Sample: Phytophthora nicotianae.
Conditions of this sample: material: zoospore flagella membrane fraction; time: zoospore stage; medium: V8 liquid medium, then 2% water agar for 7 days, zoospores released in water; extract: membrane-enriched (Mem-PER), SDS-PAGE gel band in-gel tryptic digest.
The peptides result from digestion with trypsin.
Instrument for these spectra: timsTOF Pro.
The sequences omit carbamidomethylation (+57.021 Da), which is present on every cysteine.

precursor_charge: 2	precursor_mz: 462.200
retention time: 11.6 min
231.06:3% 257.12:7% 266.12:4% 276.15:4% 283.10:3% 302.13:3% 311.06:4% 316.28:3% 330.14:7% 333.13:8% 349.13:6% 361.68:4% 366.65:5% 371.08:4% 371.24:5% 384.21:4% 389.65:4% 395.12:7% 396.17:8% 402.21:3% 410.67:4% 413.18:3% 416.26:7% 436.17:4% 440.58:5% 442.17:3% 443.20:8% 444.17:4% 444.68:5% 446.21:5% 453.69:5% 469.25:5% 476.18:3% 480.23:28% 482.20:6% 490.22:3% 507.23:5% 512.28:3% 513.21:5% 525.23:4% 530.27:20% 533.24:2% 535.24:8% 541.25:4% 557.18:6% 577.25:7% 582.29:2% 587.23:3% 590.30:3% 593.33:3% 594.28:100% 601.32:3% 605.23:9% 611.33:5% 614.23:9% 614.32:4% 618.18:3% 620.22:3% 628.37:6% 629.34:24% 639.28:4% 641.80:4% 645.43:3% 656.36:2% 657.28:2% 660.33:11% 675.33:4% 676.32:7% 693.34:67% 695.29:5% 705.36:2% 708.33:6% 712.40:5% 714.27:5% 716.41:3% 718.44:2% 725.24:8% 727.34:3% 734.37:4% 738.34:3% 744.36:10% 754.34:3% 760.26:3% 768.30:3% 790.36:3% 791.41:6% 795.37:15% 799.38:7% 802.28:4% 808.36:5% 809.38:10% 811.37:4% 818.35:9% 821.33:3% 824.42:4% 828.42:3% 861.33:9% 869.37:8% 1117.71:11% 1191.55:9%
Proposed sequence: DDVNWM[Oxidation]K (confidence 0.90)
Molecular formula: C39H58N10O14S | Bonds covered: 4 of 6 | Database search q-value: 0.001 | Order not shown by the fragments: W5-K7
Ions assigned: y3+ +WM[Oxidation]K 480.23 | y4+ +N 594.28 | y5+ +V 693.34 | y6+ +D 808.36 | b2+ +DD 231.06 | b4+ +VN 444.17 | y4-CH4SO+ 530.27 | y4-NH3+ 577.25 | y5-CH4SO+ 629.34 | y5-NH3+ 676.32 | y6-CH4SO+ 744.36 | y6-H2O+ 790.36 | y6-NH3++ 396.17 | b6-NH3+ 760.26 | a3+ 302.13 | prec-NH3++ 453.69